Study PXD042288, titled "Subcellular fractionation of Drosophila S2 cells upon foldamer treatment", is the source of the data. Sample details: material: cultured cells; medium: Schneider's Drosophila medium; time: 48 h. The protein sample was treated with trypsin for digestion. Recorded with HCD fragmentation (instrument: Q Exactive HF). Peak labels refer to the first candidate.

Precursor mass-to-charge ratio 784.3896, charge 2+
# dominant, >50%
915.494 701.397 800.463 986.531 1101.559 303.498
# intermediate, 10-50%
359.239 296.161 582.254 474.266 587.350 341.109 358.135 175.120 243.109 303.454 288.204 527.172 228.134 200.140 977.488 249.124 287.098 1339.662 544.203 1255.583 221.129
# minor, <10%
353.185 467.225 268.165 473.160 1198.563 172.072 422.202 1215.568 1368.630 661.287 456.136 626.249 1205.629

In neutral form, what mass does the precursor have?
1566.765 Da = 2 × (m/z − 1.00728).

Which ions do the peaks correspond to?
175.120 [y1], 288.204 [y2], 359.239 [y3], 474.266 [y4], 587.350 [y5], 701.397 [y6], 800.463 [y7], 915.494 [y8], 986.531 [y9], 1101.559 [y10], 296.161 [b3], 353.185 [b4], 467.225 [b5], 582.254 [b6], 1198.563 [y11-NH3], 1255.583 [y12-NH3], 268.165 [a3], 172.072 [internal GN], 200.140 [internal NL-CO], 228.134 [internal NL], 243.109 [internal AGN], 287.098 [internal GND], 358.135 [internal AGND]

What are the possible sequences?
[Gln->pyro-Glu]-QIAGNDADVNLDALR
Assignment confidence: 99%

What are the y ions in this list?
y1, y2, y3, y4, y5, y6, y7, y8, y9 and y10.